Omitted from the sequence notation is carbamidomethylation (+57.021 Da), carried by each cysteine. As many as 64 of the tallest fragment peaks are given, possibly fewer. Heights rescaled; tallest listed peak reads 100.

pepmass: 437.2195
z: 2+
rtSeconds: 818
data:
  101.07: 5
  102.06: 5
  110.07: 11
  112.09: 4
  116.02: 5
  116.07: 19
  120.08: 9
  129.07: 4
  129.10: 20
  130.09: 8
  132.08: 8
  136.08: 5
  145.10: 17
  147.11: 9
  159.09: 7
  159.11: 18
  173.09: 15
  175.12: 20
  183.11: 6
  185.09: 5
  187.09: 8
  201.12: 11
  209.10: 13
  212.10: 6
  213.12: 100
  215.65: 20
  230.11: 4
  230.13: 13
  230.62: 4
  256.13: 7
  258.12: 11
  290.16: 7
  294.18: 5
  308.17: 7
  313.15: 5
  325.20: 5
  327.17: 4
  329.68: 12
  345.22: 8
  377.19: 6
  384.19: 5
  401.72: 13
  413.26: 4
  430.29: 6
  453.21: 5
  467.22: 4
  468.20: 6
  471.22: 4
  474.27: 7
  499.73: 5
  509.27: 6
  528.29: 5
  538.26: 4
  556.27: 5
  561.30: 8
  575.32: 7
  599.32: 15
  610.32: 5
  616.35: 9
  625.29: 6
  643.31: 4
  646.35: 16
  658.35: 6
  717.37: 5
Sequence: TATAGTASPP [highly likely]
PTMs: none; Elemental formula: C36H60N10O15; Mass error: +0.6 ppm; Backbone bonds with an ion: 3 of 9; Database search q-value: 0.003; From protein: Monoglyceride lipase (MGLL, Q99685); Taxon: Homo sapiens
Peak annotations: 116.07 (y(1)) | 145.10 (a(2)) | 173.09 (b(2)) | 212.10 (internal TAG-H2O) | 213.12 (y(2)) | 230.11 (internal TAG) | 256.13 (b(3)-H2O) | 327.17 (b(4)-H2O) | 384.19 (b(5)-H2O) | 556.27 (b(7)-H2O) | 643.31 (b(8)-H2O)

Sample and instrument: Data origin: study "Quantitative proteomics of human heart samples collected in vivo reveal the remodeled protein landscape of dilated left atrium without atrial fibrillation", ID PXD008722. Sample origin: Homo sapiens. Sample details: material: right atrium biopsy; clinical group: mitral valve regurgitation; fraction: 6. The proteins had been digested by trypsin. Instrument = Q Exactive; fragmentation = HCD.